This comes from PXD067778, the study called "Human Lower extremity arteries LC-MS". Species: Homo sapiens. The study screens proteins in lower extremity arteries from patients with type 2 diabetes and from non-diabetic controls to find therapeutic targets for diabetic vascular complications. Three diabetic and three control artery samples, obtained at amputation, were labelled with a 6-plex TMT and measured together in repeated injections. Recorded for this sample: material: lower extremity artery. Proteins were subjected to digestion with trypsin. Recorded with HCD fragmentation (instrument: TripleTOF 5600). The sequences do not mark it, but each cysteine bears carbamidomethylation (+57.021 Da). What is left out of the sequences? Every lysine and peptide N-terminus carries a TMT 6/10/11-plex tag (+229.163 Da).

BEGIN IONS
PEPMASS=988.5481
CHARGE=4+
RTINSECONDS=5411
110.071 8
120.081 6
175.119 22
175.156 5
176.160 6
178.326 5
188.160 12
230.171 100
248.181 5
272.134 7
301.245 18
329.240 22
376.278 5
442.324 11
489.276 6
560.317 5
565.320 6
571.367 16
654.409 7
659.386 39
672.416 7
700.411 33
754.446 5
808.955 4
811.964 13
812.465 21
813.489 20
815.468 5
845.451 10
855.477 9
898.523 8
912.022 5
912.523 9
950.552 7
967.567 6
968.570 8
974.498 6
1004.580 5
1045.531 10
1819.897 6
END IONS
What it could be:
#1 VLEELHKAEDSLLAAEEAAAKAEADVASLNR, probability 0.99
Modified residues: only the fixed ones
Elemental formula: C163[13C]12H291N42[15N]3O57
Monoisotopic mass: 3950.1569 Da
Precursor mass error: +1.6 ppm
Backbone bonds with an ion: 19 of 30
Taxon: Homo sapiens
Measured neutral mass: 3950.163 Da
Annotation:
  110.071 imm H
  175.119 y1
  230.171 whole tag
  272.134 y2-NH3
  301.245 a1
  329.240 b1
  442.324 b2
  489.276 y4
  560.317 y5
  571.367 b3
  654.409 b7++
  659.386 y6
  672.416 a4
  700.411 b4
  754.446 b9++
  811.964 b10++
  812.465 b10++ 13C
  813.489 b5
  845.451 y8
  855.477 b11++
  912.022 b12++
  912.523 b12++ 13C
  950.552 b6
  968.570 b13++
  974.498 y9
  1045.531 y10